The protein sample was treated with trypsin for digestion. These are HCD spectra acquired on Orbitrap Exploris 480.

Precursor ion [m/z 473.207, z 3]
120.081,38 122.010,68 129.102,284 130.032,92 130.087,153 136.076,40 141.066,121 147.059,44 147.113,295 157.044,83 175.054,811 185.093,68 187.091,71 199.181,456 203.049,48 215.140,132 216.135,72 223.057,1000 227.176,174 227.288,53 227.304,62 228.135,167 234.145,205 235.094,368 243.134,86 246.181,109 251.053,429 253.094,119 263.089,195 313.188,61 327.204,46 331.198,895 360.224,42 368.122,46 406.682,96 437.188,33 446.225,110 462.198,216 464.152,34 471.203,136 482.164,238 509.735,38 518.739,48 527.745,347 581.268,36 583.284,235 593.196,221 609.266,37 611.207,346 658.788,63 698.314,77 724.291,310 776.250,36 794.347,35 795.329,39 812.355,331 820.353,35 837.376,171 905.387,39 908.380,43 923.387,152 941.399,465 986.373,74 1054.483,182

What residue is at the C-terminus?
Lysine, K.

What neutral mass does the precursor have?
Multiplying (m/z − 1.00728) by 3 gives a neutral mass of 1416.599 Da.

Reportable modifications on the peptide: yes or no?
Yes, it is modified: methylthio (MMTS) blocking on C2 and deamidation on Q5.

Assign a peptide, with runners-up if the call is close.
{"TC(mmts)LLQ(deam)NDHDPSK": "99%"}

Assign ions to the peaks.
y1-18 129.102
y1-17 130.087
y1 147.113
internal-PS 185.093
internal-LL-28 199.181
internal-LQ(deam)-28 215.140
y2-18 216.135
a2 223.057
internal-LL 227.176
y2 234.145
internal-C(mmts)L-28 235.094
internal-LQ(deam) 243.134
b2 251.053
internal-DH 253.094
internal-C(mmts)L 263.089
y3-18 313.188
y3 331.198
internal-DHD 368.122
y7^2 406.682
y4 446.225
y8-18^2 462.198
y8^2 471.203
internal-NDHD 482.164
y9-18^2 518.739
y9^2 527.745
y5 583.284
y11^2 658.788
y6 698.314
y7-18 794.347
y7-17 795.329
y7 812.355
y8-18 923.387
y8 941.399
y9 1054.483

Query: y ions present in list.
y1, y2, y3, y4, y5, y6, y7, y8, y9 and y11.

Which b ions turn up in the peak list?
b2.

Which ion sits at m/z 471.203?
The ion at m/z 471.203 is y8^2, corresponding to the last 8 residues (QNDHDPSK), charge 2+.